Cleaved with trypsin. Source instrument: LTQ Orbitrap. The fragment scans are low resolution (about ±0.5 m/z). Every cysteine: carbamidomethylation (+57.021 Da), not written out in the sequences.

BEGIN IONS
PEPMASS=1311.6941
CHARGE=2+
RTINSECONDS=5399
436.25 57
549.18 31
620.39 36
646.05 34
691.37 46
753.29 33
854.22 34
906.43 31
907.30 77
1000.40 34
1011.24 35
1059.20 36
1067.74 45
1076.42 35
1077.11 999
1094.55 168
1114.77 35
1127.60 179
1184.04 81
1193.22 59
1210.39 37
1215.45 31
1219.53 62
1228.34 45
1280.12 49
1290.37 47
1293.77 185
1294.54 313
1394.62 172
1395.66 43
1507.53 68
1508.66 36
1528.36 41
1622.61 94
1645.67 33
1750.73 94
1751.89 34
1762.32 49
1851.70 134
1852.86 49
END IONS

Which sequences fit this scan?
LAALTPGFTGADISNVCNEAALIAAR[+6.0201]
P(correct): 99%

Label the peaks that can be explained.
y4 = 436.25, y6 = 620.39, y7 = 691.37, y10 = 1094.55, y11 = 1193.22, y13 = 1394.62, y14 = 1507.53, y15 = 1622.61, y17 = 1750.73, y18 = 1851.70, y21++ = 1077.11, y22++ = 1127.60, y23++ = 1184.04, y24++ = 1219.53, b11 = 1000.40, b13 = 1228.34, y10-H2O = 1076.42, y12-NH3 = 1290.37, b8-H2O = 753.29, b9-H2O = 854.22, y13 M+1 = 1395.66, y14 M+1 = 1508.66, y17 M+1 = 1751.89, y18 M+1 = 1852.86